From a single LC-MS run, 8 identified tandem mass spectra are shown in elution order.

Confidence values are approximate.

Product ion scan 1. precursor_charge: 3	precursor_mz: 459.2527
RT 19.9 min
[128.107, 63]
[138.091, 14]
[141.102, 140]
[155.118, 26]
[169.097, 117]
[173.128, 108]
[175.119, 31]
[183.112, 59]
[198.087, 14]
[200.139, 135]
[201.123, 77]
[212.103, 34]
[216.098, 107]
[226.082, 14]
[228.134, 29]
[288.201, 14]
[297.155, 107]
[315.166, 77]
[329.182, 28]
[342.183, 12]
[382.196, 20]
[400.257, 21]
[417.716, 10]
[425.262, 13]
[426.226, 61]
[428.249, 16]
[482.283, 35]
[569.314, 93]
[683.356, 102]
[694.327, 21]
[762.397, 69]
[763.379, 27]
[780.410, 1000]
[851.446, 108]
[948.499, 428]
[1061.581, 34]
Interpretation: VTNLPAPNSGHIR (very strong)
Share of listed intensity explained: 96%
Organism: Sordaria macrospora
Observed mass: 1374.736 Da
Residues the ladder does not order: V1-T2
Annotation:
[128.107, 63] "?"
[138.091, 14] "?"
[141.102, 140] "int PA-28"
[155.118, 26] "?"
[169.097, 117] "int PA"
[173.128, 108] "a2"
[175.119, 31] "y1"
[183.112, 59] "b2-18"
[198.087, 14] "int TN-18"
[200.139, 135] "int NL-28"
[201.123, 77] "b2"
[212.103, 34] "int PN"
[216.098, 107] "int TN"
[226.082, 14] "?"
[228.134, 29] "int NL"
[288.201, 14] "y2"
[297.155, 107] "b3-18"
[315.166, 77] "b3"
[329.182, 28] "int TNL"
[342.183, 12] "y6^2"
[382.196, 20] "y7-17^2"
[400.257, 21] "a4"
[417.716, 10] "y8-17^2"
[425.262, 13] "y3"
[426.226, 61] "y8^2"
[428.249, 16] "b4"
[482.283, 35] "y4"
[569.314, 93] "y5"
[683.356, 102] "y6"
[694.327, 21] "?"
[762.397, 69] "y7-18"
[763.379, 27] "y7-17"
[780.410, 1000] "y7"
[851.446, 108] "y8"
[948.499, 428] "y9"
[1061.581, 34] "y10"

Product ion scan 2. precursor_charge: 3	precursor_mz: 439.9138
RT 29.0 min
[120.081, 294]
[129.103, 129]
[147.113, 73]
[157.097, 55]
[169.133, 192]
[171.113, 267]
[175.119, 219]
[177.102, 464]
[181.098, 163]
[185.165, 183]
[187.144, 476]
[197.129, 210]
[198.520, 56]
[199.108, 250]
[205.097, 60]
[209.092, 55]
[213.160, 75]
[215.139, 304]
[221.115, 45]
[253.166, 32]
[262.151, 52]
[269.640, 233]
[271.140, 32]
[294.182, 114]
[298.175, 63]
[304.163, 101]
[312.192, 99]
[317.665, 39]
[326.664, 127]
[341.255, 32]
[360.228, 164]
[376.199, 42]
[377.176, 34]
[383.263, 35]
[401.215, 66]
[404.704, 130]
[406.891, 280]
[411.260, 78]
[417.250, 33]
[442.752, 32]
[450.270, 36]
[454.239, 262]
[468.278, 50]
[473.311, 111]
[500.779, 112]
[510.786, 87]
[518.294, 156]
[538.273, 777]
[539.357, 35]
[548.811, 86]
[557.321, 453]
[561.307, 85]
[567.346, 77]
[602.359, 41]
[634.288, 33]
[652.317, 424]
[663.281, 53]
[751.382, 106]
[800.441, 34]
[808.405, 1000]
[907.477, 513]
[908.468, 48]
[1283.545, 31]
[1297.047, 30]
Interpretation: VPTLVGVNPHER (very strong)
Share of listed intensity explained: 72%
Organism: Sordaria macrospora
Observed mass: 1316.720 Da
Residues the ladder does not order: none
Annotation:
[120.081, 294] "?"
[129.103, 129] "int VG-28"
[147.113, 73] "?"
[157.097, 55] "int VG"
[169.133, 192] "a2"
[171.113, 267] "int PT-28"
[175.119, 219] "y1"
[177.102, 464] "?"
[181.098, 163] "int PT-18"
[185.165, 183] "int LV-28"
[187.144, 476] "int TL-28"
[197.129, 210] "b2"
[198.520, 56] "?"
[199.108, 250] "int PT"
[205.097, 60] "?"
[209.092, 55] "?"
[213.160, 75] "int LV"
[215.139, 304] "int TL"
[221.115, 45] "y3^2"
[253.166, 32] "?"
[262.151, 52] "?"
[269.640, 233] "y4^2"
[271.140, 32] "int GVN"
[294.182, 114] "int PTL-18"
[298.175, 63] "b3"
[304.163, 101] "y2"
[312.192, 99] "int PTL"
[317.665, 39] "?"
[326.664, 127] "y5^2"
[341.255, 32] "?"
[360.228, 164] "?"
[376.199, 42] "y6^2"
[377.176, 34] "?"
[383.263, 35] "a4"
[401.215, 66] "?"
[404.704, 130] "y7^2"
[406.891, 280] "y11^3"
[411.260, 78] "b4"
[417.250, 33] "?"
[442.752, 32] "?"
[450.270, 36] "?"
[454.239, 262] "y8^2"
[468.278, 50] "?"
[473.311, 111] "?"
[500.779, 112] "?"
[510.786, 87] "y9^2"
[518.294, 156] "?"
[538.273, 777] "y4"
[539.357, 35] "a6"
[548.811, 86] "?"
[557.321, 453] "?"
[561.307, 85] "y10^2"
[567.346, 77] "b6"
[602.359, 41] "?"
[634.288, 33] "?"
[652.317, 424] "y5"
[663.281, 53] "?"
[751.382, 106] "y6"
[800.441, 34] "?"
[808.405, 1000] "y7"
[907.477, 513] "y8"
[908.468, 48] "?"
[1283.545, 31] "?"
[1297.047, 30] "?"

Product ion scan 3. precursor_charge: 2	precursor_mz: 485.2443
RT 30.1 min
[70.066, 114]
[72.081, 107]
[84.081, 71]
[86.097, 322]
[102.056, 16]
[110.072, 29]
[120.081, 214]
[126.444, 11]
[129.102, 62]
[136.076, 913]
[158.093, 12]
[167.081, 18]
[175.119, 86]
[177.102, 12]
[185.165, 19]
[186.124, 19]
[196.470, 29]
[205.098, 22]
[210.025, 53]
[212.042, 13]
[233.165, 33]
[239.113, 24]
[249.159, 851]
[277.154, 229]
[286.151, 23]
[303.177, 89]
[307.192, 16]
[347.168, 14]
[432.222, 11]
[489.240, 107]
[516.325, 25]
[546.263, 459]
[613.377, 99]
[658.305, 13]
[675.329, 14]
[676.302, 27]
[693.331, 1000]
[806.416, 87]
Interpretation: YLFGGEGAR (very strong)
Share of listed intensity explained: 85%
Organism: Sordaria macrospora
Observed mass: 968.474 Da
Residues the ladder does not order: G7-A8
Annotation:
[70.066, 114] "?"
[72.081, 107] "?"
[84.081, 71] "?"
[86.097, 322] "imm. L/I"
[102.056, 16] "imm. E"
[110.072, 29] "?"
[120.081, 214] "imm. F"
[126.444, 11] "?"
[129.102, 62] "?"
[136.076, 913] "imm. Y"
[158.093, 12] "y1-17"
[167.081, 18] "?"
[175.119, 86] "y1"
[177.102, 12] "int FG-28"
[185.165, 19] "?"
[186.124, 19] "?"
[196.470, 29] "?"
[205.098, 22] "int FG"
[210.025, 53] "?"
[212.042, 13] "?"
[233.165, 33] "?"
[239.113, 24] "?"
[249.159, 851] "a2"
[277.154, 229] "b2"
[286.151, 23] "y3-17"
[303.177, 89] "y3"
[307.192, 16] "?"
[347.168, 14] "y7^2"
[432.222, 11] "y4"
[489.240, 107] "y5"
[516.325, 25] "?"
[546.263, 459] "y6"
[613.377, 99] "?"
[658.305, 13] "?"
[675.329, 14] "?"
[676.302, 27] "y7-17"
[693.331, 1000] "y7"
[806.416, 87] "y8"

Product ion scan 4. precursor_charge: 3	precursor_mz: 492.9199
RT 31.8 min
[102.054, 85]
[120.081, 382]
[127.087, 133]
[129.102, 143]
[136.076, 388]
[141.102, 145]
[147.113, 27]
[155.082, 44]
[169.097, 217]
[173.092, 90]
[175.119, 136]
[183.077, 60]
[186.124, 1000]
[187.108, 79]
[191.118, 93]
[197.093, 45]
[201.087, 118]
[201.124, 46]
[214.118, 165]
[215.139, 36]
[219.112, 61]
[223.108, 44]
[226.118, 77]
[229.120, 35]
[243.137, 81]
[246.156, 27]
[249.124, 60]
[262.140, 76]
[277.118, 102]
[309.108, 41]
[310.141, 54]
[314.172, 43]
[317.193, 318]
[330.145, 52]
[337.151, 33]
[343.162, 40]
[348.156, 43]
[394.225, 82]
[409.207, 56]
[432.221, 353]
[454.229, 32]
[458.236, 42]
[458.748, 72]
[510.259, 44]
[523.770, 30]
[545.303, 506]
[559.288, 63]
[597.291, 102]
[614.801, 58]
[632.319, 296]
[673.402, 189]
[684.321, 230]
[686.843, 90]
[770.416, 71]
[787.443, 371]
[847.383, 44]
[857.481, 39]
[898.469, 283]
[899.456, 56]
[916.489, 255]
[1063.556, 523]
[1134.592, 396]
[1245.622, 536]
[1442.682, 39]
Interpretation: NVEAFENKLDAAR (very strong)
Share of listed intensity explained: 74%
Organism: Sordaria macrospora
Observed mass: 1475.738 Da
Residues the ladder does not order: N1-V2
Annotation:
[102.054, 85] "imm. E"
[120.081, 382] "imm. F"
[127.087, 133] "?"
[129.102, 143] "?"
[136.076, 388] "?"
[141.102, 145] "?"
[147.113, 27] "?"
[155.082, 44] "?"
[169.097, 217] "?"
[173.092, 90] "int EA-28"
[175.119, 136] "y1"
[183.077, 60] "int EA-18"
[186.124, 1000] "a2"
[187.108, 79] "?"
[191.118, 93] "int AF-28"
[197.093, 45] "b2-17"
[201.087, 118] "int EA"
[201.124, 46] "int VE-28"
[214.118, 165] "b2"
[215.139, 36] "?"
[219.112, 61] "int AF"
[223.108, 44] "?"
[226.118, 77] "?"
[229.120, 35] "int VE"
[243.137, 81] "?"
[246.156, 27] "y2"
[249.124, 60] "int FE-28"
[262.140, 76] "?"
[277.118, 102] "int FE"
[309.108, 41] "?"
[310.141, 54] "?"
[314.172, 43] "?"
[317.193, 318] "y3"
[330.145, 52] "int EAF-18"
[337.151, 33] "?"
[343.162, 40] "b3"
[348.156, 43] "int EAF"
[394.225, 82] "y7^2"
[409.207, 56] "?"
[432.221, 353] "y4"
[454.229, 32] "?"
[458.236, 42] "?"
[458.748, 72] "y8^2"
[510.259, 44] "?"
[523.770, 30] "y9-17^2"
[545.303, 506] "y5"
[559.288, 63] "y10-17^2"
[597.291, 102] "?"
[614.801, 58] "?"
[632.319, 296] "y11^2"
[673.402, 189] "y6"
[684.321, 230] "?"
[686.843, 90] "?"
[770.416, 71] "y7-17"
[787.443, 371] "y7"
[847.383, 44] "?"
[857.481, 39] "?"
[898.469, 283] "y8-18"
[899.456, 56] "y8-17"
[916.489, 255] "y8"
[1063.556, 523] "y9"
[1134.592, 396] "y10"
[1245.622, 536] "y11-18"
[1442.682, 39] "?"

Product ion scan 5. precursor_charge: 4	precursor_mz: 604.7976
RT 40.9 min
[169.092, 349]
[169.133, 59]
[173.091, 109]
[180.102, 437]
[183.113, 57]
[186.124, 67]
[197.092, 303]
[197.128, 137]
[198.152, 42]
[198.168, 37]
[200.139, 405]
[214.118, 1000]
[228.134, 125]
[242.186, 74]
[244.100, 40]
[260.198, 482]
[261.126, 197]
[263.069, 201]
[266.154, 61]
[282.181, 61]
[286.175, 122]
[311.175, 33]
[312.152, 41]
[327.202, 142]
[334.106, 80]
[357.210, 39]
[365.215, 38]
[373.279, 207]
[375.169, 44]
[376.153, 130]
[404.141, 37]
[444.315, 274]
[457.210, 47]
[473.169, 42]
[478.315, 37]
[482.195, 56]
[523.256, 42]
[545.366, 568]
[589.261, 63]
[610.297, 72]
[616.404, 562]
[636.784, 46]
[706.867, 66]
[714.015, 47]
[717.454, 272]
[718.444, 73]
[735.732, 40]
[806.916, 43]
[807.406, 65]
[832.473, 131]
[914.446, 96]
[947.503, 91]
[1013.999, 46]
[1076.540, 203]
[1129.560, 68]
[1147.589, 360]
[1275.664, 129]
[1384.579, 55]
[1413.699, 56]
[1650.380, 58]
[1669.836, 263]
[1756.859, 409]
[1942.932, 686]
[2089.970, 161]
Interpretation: VNLM[+15.9949]DASGAEHKAEDDTATAILK (very strong)
Share of listed intensity explained: 79%
Organism: Sordaria macrospora
Observed mass: 2415.161 Da
Residues the ladder does not order: V1-N2, A9-E10, L22-K23
Annotation:
[169.092, 349] "?"
[169.133, 59] "?"
[173.091, 109] "int TA"
[180.102, 437] "?"
[183.113, 57] "?"
[186.124, 67] "a2"
[197.092, 303] "b2-17"
[197.128, 137] "?"
[198.152, 42] "?"
[198.168, 37] "?"
[200.139, 405] "int KA"
[214.118, 1000] "b2"
[228.134, 125] "int NL"
[242.186, 74] "y2-18"
[244.100, 40] "?"
[260.198, 482] "y2"
[261.126, 197] "int LM[+15.9949]"
[263.069, 201] "int M[+15.9949]D"
[266.154, 61] "?"
[282.181, 61] "?"
[286.175, 122] "int TAI"
[311.175, 33] "?"
[312.152, 41] "?"
[327.202, 142] "b3"
[334.106, 80] "int M[+15.9949]DA"
[357.210, 39] "int ATAI"
[365.215, 38] "?"
[373.279, 207] "y3"
[375.169, 44] "int NLM[+15.9949]"
[376.153, 130] "int LM[+15.9949]D"
[404.141, 37] "?"
[444.315, 274] "y4"
[457.210, 47] "b4-17"
[473.169, 42] "?"
[478.315, 37] "?"
[482.195, 56] "?"
[523.256, 42] "?"
[545.366, 568] "y5"
[589.261, 63] "b5"
[610.297, 72] "?"
[616.404, 562] "y6"
[636.784, 46] "?"
[706.867, 66] "y13^2"
[714.015, 47] "?"
[717.454, 272] "y7"
[718.444, 73] "?"
[735.732, 40] "?"
[806.916, 43] "y15^2"
[807.406, 65] "?"
[832.473, 131] "y8"
[914.446, 96] "y18^2"
[947.503, 91] "y9"
[1013.999, 46] "?"
[1076.540, 203] "y10"
[1129.560, 68] "y11-18"
[1147.589, 360] "y11"
[1275.664, 129] "y12"
[1384.579, 55] "?"
[1413.699, 56] "?"
[1650.380, 58] "?"
[1669.836, 263] "y16"
[1756.859, 409] "y17"
[1942.932, 686] "y19"
[2089.970, 161] "y20"

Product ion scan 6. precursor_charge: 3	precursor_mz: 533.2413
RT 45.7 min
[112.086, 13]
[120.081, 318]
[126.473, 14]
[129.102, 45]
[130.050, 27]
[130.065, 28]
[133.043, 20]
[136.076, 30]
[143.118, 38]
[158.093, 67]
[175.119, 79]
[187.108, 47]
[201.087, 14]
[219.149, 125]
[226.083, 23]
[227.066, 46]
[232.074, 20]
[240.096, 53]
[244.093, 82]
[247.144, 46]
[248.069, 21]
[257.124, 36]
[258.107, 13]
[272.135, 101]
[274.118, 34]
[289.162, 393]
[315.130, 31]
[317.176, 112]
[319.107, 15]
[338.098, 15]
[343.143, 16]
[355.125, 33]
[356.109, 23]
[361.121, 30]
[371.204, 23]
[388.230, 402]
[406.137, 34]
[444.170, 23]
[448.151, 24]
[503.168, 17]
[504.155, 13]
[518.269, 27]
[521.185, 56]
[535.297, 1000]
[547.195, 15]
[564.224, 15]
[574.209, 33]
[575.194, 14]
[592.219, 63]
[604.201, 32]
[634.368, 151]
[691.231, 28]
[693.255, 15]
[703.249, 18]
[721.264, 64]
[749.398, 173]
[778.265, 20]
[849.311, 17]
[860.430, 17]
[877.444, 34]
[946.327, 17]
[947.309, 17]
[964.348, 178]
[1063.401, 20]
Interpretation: WSSC[+57.0215]AEQDVFVGGR (very strong)
Share of listed intensity explained: 85%
Organism: Sordaria macrospora
Observed mass: 1596.702 Da
Residues the ladder does not order: W1-S2, S3-C4
Annotation:
[112.086, 13] "imm. R-17"
[120.081, 318] "imm. F"
[126.473, 14] "?"
[129.102, 45] "?"
[130.050, 27] "?"
[130.065, 28] "?"
[133.043, 20] "imm. C(cam)"
[136.076, 30] "?"
[143.118, 38] "?"
[158.093, 67] "y1-17"
[175.119, 79] "y1"
[187.108, 47] "?"
[201.087, 14] "int AE"
[219.149, 125] "int VF-28"
[226.083, 23] "?"
[227.066, 46] "?"
[232.074, 20] "int C[+57.0215]A"
[240.096, 53] "int EQ-18"
[244.093, 82] "int QD"
[247.144, 46] "int VF"
[248.069, 21] "int SC[+57.0215]"
[257.124, 36] "?"
[258.107, 13] "int EQ"
[272.135, 101] "y3-17"
[274.118, 34] "b2"
[289.162, 393] "y3"
[315.130, 31] "?"
[317.176, 112] "?"
[319.107, 15] "int SC[+57.0215]A"
[338.098, 15] "?"
[343.143, 16] "b3-18"
[355.125, 33] "?"
[356.109, 23] "?"
[361.121, 30] "int C[+57.0215]AE"
[371.204, 23] "y4-17"
[388.230, 402] "y4"
[406.137, 34] "int SSC[+57.0215]A"
[444.170, 23] "int AEQD"
[448.151, 24] "int SC[+57.0215]AE"
[503.168, 17] "b4-18"
[504.155, 13] "?"
[518.269, 27] "y5-17"
[521.185, 56] "b4"
[535.297, 1000] "y5"
[547.195, 15] "?"
[564.224, 15] "a5"
[574.209, 33] "b5-18"
[575.194, 14] "?"
[592.219, 63] "b5"
[604.201, 32] "?"
[634.368, 151] "y6"
[691.231, 28] "?"
[693.255, 15] "?"
[703.249, 18] "b6-18"
[721.264, 64] "b6"
[749.398, 173] "y7"
[778.265, 20] "?"
[849.311, 17] "b7"
[860.430, 17] "y8-17"
[877.444, 34] "y8"
[946.327, 17] "b8-18"
[947.309, 17] "b8-17"
[964.348, 178] "b8"
[1063.401, 20] "b9"

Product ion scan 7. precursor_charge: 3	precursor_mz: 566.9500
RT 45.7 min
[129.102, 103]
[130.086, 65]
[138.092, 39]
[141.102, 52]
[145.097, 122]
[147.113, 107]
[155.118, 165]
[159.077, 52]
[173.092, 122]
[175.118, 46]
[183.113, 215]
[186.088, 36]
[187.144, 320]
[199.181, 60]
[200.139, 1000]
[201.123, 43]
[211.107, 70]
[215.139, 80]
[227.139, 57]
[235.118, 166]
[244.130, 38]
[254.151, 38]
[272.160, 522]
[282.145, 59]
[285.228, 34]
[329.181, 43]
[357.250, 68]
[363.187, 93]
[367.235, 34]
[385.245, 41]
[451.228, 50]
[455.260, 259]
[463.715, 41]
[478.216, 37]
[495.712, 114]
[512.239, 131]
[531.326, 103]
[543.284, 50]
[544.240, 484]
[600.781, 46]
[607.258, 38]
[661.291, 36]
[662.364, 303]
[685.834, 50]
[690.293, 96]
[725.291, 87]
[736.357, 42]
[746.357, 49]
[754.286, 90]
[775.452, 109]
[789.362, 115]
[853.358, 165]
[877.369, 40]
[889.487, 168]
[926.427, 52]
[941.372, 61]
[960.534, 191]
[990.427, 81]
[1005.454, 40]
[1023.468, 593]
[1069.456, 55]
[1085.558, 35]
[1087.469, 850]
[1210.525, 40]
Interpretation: NLTGLIPHVM[+15.9949]EDSEK (very strong)
Share of listed intensity explained: 69%
Organism: Sordaria macrospora
Observed mass: 1697.828 Da
Residues the ladder does not order: N1-L2, G4-L5, S13-E14
Annotation:
[129.102, 103] "y1-18"
[130.086, 65] "y1-17"
[138.092, 39] "?"
[141.102, 52] "?"
[145.097, 122] "?"
[147.113, 107] "y1"
[155.118, 165] "?"
[159.077, 52] "int TG"
[173.092, 122] "y3-18^2"
[175.118, 46] "?"
[183.113, 215] "?"
[186.088, 36] "?"
[187.144, 320] "int LT-28"
[199.181, 60] "?"
[200.139, 1000] "a2"
[201.123, 43] "?"
[211.107, 70] "b2-17"
[215.139, 80] "int LT"
[227.139, 57] "?"
[235.118, 166] "int PH"
[244.130, 38] "?"
[254.151, 38] "int LTG-18"
[272.160, 522] "int LTG"
[282.145, 59] "?"
[285.228, 34] "?"
[329.181, 43] "b3"
[357.250, 68] "?"
[363.187, 93] "y3"
[367.235, 34] "?"
[385.245, 41] "int LTGL"
[451.228, 50] "?"
[455.260, 259] "?"
[463.715, 41] "y8-64^2"
[478.216, 37] "y4"
[495.712, 114] "y8^2"
[512.239, 131] "y9-64^2"
[531.326, 103] "?"
[543.284, 50] "?"
[544.240, 484] "y9^2"
[600.781, 46] "y10^2"
[607.258, 38] "y5"
[661.291, 36] "?"
[662.364, 303] "?"
[685.834, 50] "y12^2"
[690.293, 96] "y6-64"
[725.291, 87] "int PHVM[+15.9949]ED"
[736.357, 42] "y13^2"
[746.357, 49] "?"
[754.286, 90] "y6"
[775.452, 109] "?"
[789.362, 115] "y7-64"
[853.358, 165] "y7"
[877.369, 40] "?"
[889.487, 168] "?"
[926.427, 52] "?"
[941.372, 61] "?"
[960.534, 191] "?"
[990.427, 81] "y8"
[1005.454, 40] "?"
[1023.468, 593] "y9-64"
[1069.456, 55] "y9-18"
[1085.558, 35] "?"
[1087.469, 850] "y9"
[1210.525, 40] "?"

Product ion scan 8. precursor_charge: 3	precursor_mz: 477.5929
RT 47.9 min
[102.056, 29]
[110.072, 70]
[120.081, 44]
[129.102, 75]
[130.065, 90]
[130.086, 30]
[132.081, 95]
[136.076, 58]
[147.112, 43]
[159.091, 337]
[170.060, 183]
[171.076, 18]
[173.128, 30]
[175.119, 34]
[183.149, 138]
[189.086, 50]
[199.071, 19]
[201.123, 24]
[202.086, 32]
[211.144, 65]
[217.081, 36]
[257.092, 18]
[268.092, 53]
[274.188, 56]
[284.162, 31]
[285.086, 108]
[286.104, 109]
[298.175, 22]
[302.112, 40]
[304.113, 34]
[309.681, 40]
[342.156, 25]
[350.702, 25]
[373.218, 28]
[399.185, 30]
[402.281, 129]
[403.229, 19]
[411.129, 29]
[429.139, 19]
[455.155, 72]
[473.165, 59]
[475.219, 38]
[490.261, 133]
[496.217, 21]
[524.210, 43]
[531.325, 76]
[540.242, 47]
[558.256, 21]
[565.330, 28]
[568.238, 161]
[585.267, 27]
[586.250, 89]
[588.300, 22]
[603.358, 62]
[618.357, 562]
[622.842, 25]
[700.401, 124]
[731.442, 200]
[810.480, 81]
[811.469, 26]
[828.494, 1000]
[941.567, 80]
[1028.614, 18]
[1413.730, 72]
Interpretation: WDTSLPLSEVRK (very strong)
Share of listed intensity explained: 63%
Organism: Sordaria macrospora
Observed mass: 1429.757 Da
Residues the ladder does not order: V10-R11
Annotation:
[102.056, 29] "imm. E"
[110.072, 70] "?"
[120.081, 44] "?"
[129.102, 75] "y1-18"
[130.065, 90] "?"
[130.086, 30] "y1-17"
[132.081, 95] "?"
[136.076, 58] "?"
[147.112, 43] "y1"
[159.091, 337] "imm. W"
[170.060, 183] "?"
[171.076, 18] "int TS-18"
[173.128, 30] "int SL-28"
[175.119, 34] "?"
[183.149, 138] "int LP-28"
[189.086, 50] "int TS"
[199.071, 19] "int DT-18"
[201.123, 24] "int SL"
[202.086, 32] "?"
[211.144, 65] "int LP"
[217.081, 36] "int DT"
[257.092, 18] "?"
[268.092, 53] "?"
[274.188, 56] "?"
[284.162, 31] "?"
[285.086, 108] "?"
[286.104, 109] "int DTS-18"
[298.175, 22] "int SLP"
[302.112, 40] "b2"
[304.113, 34] "int DTS"
[309.681, 40] "y5^2"
[342.156, 25] "?"
[350.702, 25] "?"
[373.218, 28] "?"
[399.185, 30] "?"
[402.281, 129] "y3"
[403.229, 19] "?"
[411.129, 29] "?"
[429.139, 19] "?"
[455.155, 72] "?"
[473.165, 59] "?"
[475.219, 38] "?"
[490.261, 133] "?"
[496.217, 21] "?"
[524.210, 43] "?"
[531.325, 76] "y4"
[540.242, 47] "?"
[558.256, 21] "?"
[565.330, 28] "y10^2"
[568.238, 161] "?"
[585.267, 27] "b5-18"
[586.250, 89] "?"
[588.300, 22] "?"
[603.358, 62] "?"
[618.357, 562] "y5"
[622.842, 25] "y11^2"
[700.401, 124] "?"
[731.442, 200] "y6"
[810.480, 81] "y7-18"
[811.469, 26] "y7-17"
[828.494, 1000] "y7"
[941.567, 80] "y8"
[1028.614, 18] "y9"
[1413.730, 72] "?"

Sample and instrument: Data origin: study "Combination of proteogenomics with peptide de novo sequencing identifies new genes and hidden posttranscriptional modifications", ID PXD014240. Origin (species): Sordaria macrospora. Sample details: strain: R19027 (wild type); genotype: wild type; genome: PRJNA391581; material: mycelium; time: 7 days; medium: BMM liquid medium; method: trypsin digestion, pH 8. The sample was digested using trypsin.